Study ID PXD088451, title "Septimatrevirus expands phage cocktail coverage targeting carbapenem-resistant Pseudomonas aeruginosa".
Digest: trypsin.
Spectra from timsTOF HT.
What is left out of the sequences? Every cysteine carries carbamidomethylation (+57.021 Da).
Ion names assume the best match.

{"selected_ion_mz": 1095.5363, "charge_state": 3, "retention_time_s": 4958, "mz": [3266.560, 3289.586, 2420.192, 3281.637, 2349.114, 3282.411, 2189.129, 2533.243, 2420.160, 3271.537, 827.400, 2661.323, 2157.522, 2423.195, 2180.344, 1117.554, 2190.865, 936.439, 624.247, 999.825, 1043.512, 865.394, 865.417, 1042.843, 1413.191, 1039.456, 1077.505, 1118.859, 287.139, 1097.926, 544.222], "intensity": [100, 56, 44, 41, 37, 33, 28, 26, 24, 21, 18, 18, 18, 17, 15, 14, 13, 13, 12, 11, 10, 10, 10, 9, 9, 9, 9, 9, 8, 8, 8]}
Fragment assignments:
* 287.139 = b3+
* 865.394 = b8+
* 936.439 = b9+
* 1117.554 = y20++
* 2349.114 = y21+
* 2420.160 = y22+
* 2533.243 = y23+
* 2661.323 = y24+
Match: SAQSSYQLADGQNELVVDLSFSHDGVNYIK
Estimated confidence: 60%
Also possible: none